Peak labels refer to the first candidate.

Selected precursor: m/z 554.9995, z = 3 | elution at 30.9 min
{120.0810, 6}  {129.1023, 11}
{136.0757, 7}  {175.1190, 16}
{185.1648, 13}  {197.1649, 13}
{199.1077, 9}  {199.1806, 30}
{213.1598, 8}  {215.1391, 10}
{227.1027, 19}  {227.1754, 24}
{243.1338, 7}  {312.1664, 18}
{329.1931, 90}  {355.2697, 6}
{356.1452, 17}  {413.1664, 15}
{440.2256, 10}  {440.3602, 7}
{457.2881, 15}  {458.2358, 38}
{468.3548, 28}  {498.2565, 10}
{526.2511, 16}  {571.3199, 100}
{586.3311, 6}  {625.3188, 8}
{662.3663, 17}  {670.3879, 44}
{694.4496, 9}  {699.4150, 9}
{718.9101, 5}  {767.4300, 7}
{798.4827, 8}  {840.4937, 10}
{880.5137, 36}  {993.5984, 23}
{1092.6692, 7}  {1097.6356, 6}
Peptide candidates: not identified
Observed mass: 1661.977 Da

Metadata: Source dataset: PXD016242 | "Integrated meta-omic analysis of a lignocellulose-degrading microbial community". The sample: organism: SEM1b microbial consortium (Ruminiclostridium thermocellum, Coprothermobacter proteolyticus, Methanothermobacter thermautotrophicus and others); material: cells from culture; medium: spruce cellulose medium; time: 13 h. Protein cleavage by trypsin. Precursors were fragmented using HCD; instrument: Q Exactive.